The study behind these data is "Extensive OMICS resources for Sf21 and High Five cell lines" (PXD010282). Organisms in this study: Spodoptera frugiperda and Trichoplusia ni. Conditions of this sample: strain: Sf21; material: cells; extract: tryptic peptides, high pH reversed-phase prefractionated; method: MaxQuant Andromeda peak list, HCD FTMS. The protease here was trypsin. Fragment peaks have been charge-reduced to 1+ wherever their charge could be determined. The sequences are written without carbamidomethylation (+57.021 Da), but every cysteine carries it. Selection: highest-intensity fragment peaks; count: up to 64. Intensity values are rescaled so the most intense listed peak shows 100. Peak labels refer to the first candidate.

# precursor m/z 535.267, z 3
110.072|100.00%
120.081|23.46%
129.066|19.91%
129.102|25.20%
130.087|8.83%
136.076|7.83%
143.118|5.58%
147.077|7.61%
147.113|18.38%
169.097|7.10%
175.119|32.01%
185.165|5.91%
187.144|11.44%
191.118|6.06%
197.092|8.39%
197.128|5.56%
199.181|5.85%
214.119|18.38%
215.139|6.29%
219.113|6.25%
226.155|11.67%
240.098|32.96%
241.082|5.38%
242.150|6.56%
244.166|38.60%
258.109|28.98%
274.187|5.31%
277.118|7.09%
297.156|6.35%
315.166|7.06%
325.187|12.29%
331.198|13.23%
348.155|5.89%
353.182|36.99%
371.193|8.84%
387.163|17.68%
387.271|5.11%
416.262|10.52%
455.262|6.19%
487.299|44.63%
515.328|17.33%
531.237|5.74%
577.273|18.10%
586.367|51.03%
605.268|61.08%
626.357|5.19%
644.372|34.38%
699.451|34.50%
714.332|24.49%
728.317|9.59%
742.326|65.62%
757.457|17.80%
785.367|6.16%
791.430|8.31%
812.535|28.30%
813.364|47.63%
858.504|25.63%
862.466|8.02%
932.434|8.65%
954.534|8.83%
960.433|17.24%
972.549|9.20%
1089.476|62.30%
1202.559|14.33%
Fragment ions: y(1) = 147.113, y(2) = 244.166, y(3) = 331.198, y(7) = 791.430, y(8) = 862.466, b(3) = 387.163, b(5) = 605.268, b(6) = 742.326, b(7) = 813.364, b(8) = 960.433, b(9) = 1089.476, b(10) = 1202.559, y(1)-H2O = 129.102, y(1)-NH3 = 130.087, y(2)-H2O = 226.155, y(6)-H2O = 626.357, a(5) = 577.273, a(6) = 714.332, a(7) = 785.367, a(8) = 932.434, internal FA-CO = 191.118, internal FA = 219.113, internal FE = 277.118, internal AFE = 348.155, imm H = 110.072, imm F = 120.081
Ranked matches: {"RDDFAHAFELASPK": 0.99}
Theoretical neutral mass: 1602.7791 Da
Share of listed intensity explained: 51%
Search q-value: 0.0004
Order not fixed by the main ion series: R1-D3, F4-A5